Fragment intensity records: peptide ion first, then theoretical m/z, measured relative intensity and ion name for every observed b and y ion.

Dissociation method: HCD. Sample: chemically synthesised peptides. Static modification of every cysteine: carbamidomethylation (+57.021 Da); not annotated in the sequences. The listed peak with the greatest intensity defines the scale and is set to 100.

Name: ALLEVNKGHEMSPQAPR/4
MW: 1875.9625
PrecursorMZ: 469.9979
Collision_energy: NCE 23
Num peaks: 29
136.589 5 y2++
172.108 1 y3++
175.119 8 y1
185.128 32 b2
272.172 46 y2
284.664 32 y5++
298.213 7 b3
328.180 5 y6++
343.209 70 y3
408.213 1 b11+++
427.255 3 b4
437.224 3 b12+++
471.267 20 y4
484.246 5 y13+++
512.261 6 b14+++
527.260 11 y14+++
546.296 9 b10++
555.261 6 y10++
564.954 100 y15+++
568.320 24 y5
602.649 16 y16+++
611.816 10 b11++
655.332 48 b12++
676.330 15 y12++
703.858 7 b13++
725.865 15 y13++
767.888 14 b14++
786.393 3 y7
790.386 7 y14++

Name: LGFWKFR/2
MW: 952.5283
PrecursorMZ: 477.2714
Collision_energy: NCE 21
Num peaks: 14
171.113 11 b2
175.119 8 y1
318.181 15 b3
318.684 6 y4++
322.187 19 y2
392.219 80 y5++
420.729 100 y6++
450.282 30 y3
504.261 8 b4
632.355 3 b5
636.362 51 y4
779.424 4 b6
783.430 16 y5
840.452 22 y6

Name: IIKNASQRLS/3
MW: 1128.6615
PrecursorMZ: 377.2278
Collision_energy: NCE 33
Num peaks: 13
106.050 5 y1
219.134 2 y2
227.175 4 b2
375.235 10 y3
452.254 41 y8++
456.275 2 b8++
469.313 2 b4
503.294 30 y4
508.796 8 y9++
590.326 29 y5
661.363 31 y6
775.406 100 y7
903.501 6 y8

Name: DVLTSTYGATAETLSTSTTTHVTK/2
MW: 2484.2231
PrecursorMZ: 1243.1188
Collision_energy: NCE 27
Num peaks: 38
147.113 5 y1
215.103 20 b2
248.160 20 y2
328.187 27 b3
347.229 14 y3
429.234 44 b4
484.288 29 y4
585.336 17 y5
617.314 12 b6
686.383 14 y6
780.377 10 b7
787.431 14 y7
837.399 15 b8
853.434 12 y17++
874.463 27 y8
908.436 25 b9
934.965 12 y18++
975.511 31 y9
985.489 20 y19++
1009.484 19 b10
1029.005 25 y20++
1062.543 100 y10
1079.529 64 y21++
1080.521 24 b11
1136.071 31 y22++
1175.627 34 y11
1185.605 3 y23++
1209.563 14 b12
1276.674 58 y12
1310.611 5 b13
1405.717 71 y13
1476.754 61 y14
1510.727 3 b15
1577.802 75 y15
1648.839 22 y16
1705.860 76 y17
1868.924 29 y18
1969.971 10 y19

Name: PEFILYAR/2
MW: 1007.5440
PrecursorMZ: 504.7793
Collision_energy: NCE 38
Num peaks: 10
175.119 28 y1
227.103 69 b2
246.156 8 y2
374.171 24 b3
409.219 20 y3
487.255 3 b4
522.303 49 y4
635.388 40 y5
782.456 100 y6
911.499 70 y7

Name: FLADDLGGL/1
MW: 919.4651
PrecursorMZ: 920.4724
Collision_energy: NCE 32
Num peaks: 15
132.102 7 y1
189.123 9 y2
246.145 17 y3
261.160 100 b2
332.197 24 b3
359.229 11 y4
447.224 32 b4
474.256 3 y5
562.251 64 b5
589.283 3 y6
660.320 6 y7
675.335 9 b6
732.356 4 b7
773.404 1 y8
789.378 5 b8